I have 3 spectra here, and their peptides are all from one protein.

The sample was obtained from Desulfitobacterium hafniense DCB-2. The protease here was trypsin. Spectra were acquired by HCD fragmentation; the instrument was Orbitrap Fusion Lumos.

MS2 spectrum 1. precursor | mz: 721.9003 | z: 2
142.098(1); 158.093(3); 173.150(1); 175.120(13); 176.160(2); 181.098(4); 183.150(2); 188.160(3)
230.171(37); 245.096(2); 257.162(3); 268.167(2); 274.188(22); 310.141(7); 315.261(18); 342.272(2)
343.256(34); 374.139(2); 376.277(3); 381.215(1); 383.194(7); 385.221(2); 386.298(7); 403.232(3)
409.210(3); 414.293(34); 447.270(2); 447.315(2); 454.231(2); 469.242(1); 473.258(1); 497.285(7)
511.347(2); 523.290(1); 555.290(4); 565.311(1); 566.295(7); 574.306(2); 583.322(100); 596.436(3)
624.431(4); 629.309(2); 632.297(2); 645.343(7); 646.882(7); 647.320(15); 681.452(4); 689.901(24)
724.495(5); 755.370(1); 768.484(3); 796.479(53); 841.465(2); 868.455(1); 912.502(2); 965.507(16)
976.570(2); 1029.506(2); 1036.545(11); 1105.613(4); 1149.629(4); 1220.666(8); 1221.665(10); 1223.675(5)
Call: [+229.1629]-LAPLGDPM[+15.9949]EVR - 0.99
Assigned peaks:
y1 175.120
y2 274.188
y3 403.232
y5 647.320
y9 1029.506
b1 343.256
b2 414.293
b3 511.347
b4 624.431
b5 681.452
b6 796.479
y1-17 158.093
y2-17 257.162
y3-18 385.221
y5-64 583.322
y5-18 629.309
y7-64 755.370
y8-64 868.455
y9-64 965.507
y10-64 1036.545
b8-64 976.570
b9-64 1105.613
a1 315.261
a2 386.298
a4 596.436
a6 768.484
precursor-64^2+ 689.901
internal PM[+15.9949] 245.096
internal PLG 268.167
internal PM[+15.9949]E 374.139
internal PLGD 383.194
whole tag 230.171

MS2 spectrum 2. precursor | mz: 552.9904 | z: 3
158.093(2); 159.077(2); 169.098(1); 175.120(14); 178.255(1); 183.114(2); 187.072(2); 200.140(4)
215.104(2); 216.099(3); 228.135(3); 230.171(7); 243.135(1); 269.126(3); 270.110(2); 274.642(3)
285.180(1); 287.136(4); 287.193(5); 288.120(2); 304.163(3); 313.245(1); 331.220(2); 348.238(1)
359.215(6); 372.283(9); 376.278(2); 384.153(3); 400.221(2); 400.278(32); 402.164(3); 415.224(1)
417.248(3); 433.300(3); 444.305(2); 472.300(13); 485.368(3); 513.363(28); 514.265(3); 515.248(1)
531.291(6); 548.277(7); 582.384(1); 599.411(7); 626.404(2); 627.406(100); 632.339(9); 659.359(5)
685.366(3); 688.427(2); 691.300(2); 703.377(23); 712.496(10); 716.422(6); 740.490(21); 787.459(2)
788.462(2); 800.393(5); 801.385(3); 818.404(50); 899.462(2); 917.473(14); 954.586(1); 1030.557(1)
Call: [+229.1629]-GIINIVDATNIER - 0.99
Assigned peaks:
y1 175.120
y2 304.163
y3 417.248
y4 531.291
y5 632.339
y6 703.377
y7 818.404
y8 917.473
y9 1030.557
b1 287.193
b2 400.278
b3 513.363
b4 627.406
b5 740.490
b7 954.586
y1-17 158.093
y2-17 287.136
y3-17 400.221
y4-17 514.265
y6-18 685.366
y7-18 800.393
y7-17 801.385
y8-18 899.462
a2 372.283
a3 485.368
a4 599.411
a5 712.496
internal DA-28 159.077
internal DA 187.072
internal IN-28 200.140
internal VD 215.104
internal TN 216.099
internal IN 228.135
internal IE 243.135
internal DAT-18 270.110
internal DAT 288.120
internal DATN 402.164
whole tag 230.171

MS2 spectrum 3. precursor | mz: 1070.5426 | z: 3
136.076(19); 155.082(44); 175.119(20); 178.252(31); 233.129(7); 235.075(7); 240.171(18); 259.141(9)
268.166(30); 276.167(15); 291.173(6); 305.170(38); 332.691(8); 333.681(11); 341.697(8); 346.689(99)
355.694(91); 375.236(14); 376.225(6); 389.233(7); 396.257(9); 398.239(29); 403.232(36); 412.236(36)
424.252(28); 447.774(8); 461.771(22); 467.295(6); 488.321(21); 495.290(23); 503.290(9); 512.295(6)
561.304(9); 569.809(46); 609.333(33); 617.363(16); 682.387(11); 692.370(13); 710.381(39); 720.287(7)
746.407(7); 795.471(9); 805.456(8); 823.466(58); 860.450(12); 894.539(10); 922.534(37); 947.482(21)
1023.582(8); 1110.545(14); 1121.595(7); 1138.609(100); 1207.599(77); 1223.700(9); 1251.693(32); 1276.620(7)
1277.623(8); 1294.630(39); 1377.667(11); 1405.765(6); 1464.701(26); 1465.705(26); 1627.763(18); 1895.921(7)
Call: [+229.1629]-GHANTLVTDLPGIYSM[+15.9949]SPYSNEELVTR - 0.99
Assigned peaks:
y1 175.119
y2 276.167
y3 375.236
y4 488.321
y5 617.363
y6 746.407
y7 860.450
y8 947.482
y9 1110.545
y10 1207.599
y11 1294.630
b2 424.252
b3 495.290
b4 609.333
b4^2+ 305.170
b5 710.381
b5^2+ 355.694
b6 823.466
b6^2+ 412.236
b7 922.534
b7^2+ 461.771
b8 1023.582
b8^2+ 512.295
b9 1138.609
b9^2+ 569.809
b10 1251.693
b12 1405.765
y2-17 259.141
y11-18 1276.620
y12-64 1377.667
y13-64 1464.701
y14-64 1627.763
b5-18 692.370
b5-18^2+ 346.689
b6-18 805.456
b6-18^2+ 403.232
b8-18^2+ 503.290
a2 396.257
a3 467.295
a5 682.387
a6 795.471
a7 894.539
a10 1223.700
internal PG 155.082
internal SM[+15.9949] 235.075
internal LPG 268.166
internal PYSNEE 720.287
Y immonium 136.076
y11-18 isotope 1277.623
y13-64 isotope 1465.705

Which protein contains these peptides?
Ferrous iron transport protein B (Dhaf_0292, B8G0U1).

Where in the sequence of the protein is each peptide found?
LAPLGDPMEVR (43-53), GHANTLVTDLPGIYSMSPYSNEELVTR (159-185), GIINIVDATNIER (195-207).

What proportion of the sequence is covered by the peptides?
They cover 7% of the protein, 51 of its 784 residues.